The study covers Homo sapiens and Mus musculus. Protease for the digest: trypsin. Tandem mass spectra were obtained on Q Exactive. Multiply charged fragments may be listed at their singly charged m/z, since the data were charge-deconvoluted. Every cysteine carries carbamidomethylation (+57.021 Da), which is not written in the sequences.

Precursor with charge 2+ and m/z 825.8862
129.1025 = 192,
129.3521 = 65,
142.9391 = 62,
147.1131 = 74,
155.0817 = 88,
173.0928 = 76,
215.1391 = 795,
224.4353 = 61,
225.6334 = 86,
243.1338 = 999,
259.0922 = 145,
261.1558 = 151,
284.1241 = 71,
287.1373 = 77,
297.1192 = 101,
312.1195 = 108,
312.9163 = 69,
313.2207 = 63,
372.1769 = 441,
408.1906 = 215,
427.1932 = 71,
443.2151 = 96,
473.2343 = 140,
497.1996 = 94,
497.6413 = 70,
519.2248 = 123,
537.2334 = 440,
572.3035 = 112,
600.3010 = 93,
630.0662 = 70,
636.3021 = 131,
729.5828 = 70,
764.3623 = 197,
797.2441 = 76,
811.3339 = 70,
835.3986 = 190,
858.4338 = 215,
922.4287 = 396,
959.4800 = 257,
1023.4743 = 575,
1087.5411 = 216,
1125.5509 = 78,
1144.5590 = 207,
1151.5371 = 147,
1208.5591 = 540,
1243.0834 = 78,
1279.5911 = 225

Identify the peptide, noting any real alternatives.
1. LEEAGGATSAQVEM(ox)NK | 99%

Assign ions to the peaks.
m/z 243.13: b2
m/z 215.14: a2
m/z 1023.47: y9
m/z 1208.56: y12
m/z 372.18: b3
m/z 537.23: y4
m/z 922.43: y8
m/z 959.48: y9-CH4SO
m/z 1279.59: y13
m/z 1087.54: y11-CH4SO
m/z 408.19: y3
m/z 858.43: y8-CH4SO
m/z 1144.56: y12-CH4SO
m/z 764.36: y6
m/z 129.10: y1-H2O
m/z 835.40: y7
m/z 261.16: y2
m/z 1151.54: y11
m/z 259.09: int. EE
m/z 473.23: y4-CH4SO
m/z 636.30: y5
m/z 519.22: y4-H2O
m/z 572.30: y5-CH4SO
m/z 443.22: b4
m/z 155.08: int. AT-H2O
m/z 287.14: int. SAQ
m/z 173.09: int. AT
m/z 147.11: y1

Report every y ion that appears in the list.
y1, y2, y3, y4, y5, y6, y7, y8, y9, y11, y12 and y13.

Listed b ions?
b2, b3 and b4.

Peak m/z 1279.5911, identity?
The peak at m/z 1279.5911 comes from y13, that is, the last 13 residues (AGGATSAQVEMNK), charge 1+.